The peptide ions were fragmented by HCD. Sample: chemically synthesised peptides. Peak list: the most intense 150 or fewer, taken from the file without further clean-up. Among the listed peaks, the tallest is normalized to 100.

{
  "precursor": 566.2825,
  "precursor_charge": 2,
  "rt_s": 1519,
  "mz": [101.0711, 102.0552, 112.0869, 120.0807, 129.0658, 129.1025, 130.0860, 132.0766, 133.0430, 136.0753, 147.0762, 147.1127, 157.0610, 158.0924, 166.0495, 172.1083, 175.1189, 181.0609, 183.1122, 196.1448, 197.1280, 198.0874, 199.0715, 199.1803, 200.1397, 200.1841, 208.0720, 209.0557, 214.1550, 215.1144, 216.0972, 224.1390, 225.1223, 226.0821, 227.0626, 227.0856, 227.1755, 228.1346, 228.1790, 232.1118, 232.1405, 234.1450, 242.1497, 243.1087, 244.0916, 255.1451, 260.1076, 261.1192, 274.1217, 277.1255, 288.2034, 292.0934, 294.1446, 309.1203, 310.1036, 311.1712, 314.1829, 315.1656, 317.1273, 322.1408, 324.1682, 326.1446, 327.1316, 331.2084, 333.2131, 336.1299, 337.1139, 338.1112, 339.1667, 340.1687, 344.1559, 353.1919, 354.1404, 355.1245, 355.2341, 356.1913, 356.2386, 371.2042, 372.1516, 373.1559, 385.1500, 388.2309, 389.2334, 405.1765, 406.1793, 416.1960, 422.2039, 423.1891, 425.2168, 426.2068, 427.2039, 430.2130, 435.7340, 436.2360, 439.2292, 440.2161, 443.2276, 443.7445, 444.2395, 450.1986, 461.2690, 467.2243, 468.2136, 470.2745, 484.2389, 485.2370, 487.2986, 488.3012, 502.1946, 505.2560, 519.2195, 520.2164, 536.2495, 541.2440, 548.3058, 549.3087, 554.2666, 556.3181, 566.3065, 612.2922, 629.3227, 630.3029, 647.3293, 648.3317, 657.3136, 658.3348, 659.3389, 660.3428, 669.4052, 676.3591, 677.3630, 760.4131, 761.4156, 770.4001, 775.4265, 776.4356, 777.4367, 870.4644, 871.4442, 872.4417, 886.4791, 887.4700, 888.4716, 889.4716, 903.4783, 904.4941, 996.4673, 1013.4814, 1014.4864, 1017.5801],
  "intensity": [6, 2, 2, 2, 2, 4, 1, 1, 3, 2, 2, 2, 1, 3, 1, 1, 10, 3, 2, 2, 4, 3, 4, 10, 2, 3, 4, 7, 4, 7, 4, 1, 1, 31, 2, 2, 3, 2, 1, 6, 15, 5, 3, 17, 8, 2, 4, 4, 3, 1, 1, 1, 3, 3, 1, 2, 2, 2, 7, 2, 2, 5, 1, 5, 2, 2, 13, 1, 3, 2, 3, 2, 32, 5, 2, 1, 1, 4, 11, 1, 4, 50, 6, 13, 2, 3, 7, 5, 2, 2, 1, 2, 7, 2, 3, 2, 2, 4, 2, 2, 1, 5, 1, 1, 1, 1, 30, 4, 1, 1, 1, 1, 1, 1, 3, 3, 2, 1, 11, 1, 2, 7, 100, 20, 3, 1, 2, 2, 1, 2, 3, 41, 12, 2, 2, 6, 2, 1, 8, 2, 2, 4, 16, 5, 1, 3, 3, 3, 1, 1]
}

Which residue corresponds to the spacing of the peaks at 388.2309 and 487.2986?
The gap amounts to 99.0677; the matching residue is valine (V) at residue mass 99.0684.

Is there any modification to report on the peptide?
Yes. Mods: carbamidomethylation on C5.

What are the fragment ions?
[(175.12, "y1 +R"), (232.14, "y2 +G"), (331.21, "y3 +V"), (388.23, "y4 +G"), (487.30, "y5 +V"), (647.33, "y6 +C[Carbamidomethyl]"), (324.17, "y6++"), (760.41, "y7 +I"), (888.47, "y8 +Q"), (244.09, "b2 +EN"), (372.15, "b3 +Q"), (485.24, "b4 +I"), (158.09, "y1-NH3"), (215.11, "y2-NH3"), (314.18, "y3-NH3"), (371.20, "y4-NH3"), (470.27, "y5-NH3"), (630.30, "y6-NH3"), (871.44, "y8-NH3"), (226.08, "b2-H2O"), (354.14, "b3-H2O"), (355.12, "b3-NH3"), (467.22, "b4-H2O"), (468.21, "b4-NH3"), (102.06, "a1"), (216.10, "a2"), (344.16, "a3"), (214.16, "internal QI-CO"), (232.11, "internal C[Carbamidomethyl]V-CO"), (242.15, "internal QI"), (243.11, "internal NQ"), (260.11, "internal C[Carbamidomethyl]V"), (274.12, "internal IC[Carbamidomethyl]"), (317.13, "internal C[Carbamidomethyl]VG"), (356.19, "internal NQI"), (416.20, "internal C[Carbamidomethyl]VGV"), (430.21, "internal IC[Carbamidomethyl]VG"), (101.07, "immonium Q"), (112.09, "immonium R-NH3"), (133.04, "immonium C(cam)"), (227.09, "b2-H2O isotope"), (373.16, "b3 isotope"), (389.23, "y4 isotope"), (488.30, "y5 isotope"), (648.33, "y6 isotope"), (761.42, "y7 isotope"), (872.44, "y8-NH3 isotope"), (889.47, "y8 isotope")]

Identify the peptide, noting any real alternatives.
1. ENQIC[Carbamidomethyl]VGVGR (0.99)
Likely co-fragmented peptide: LLQVQSQVSK, charge 2, m/z 565.33; its peaks: y1 147.11, b2 227.18, y2 234.15, y3 333.21, b3 355.23, y4 461.27, y5 548.31, y6 676.36, y7 775.43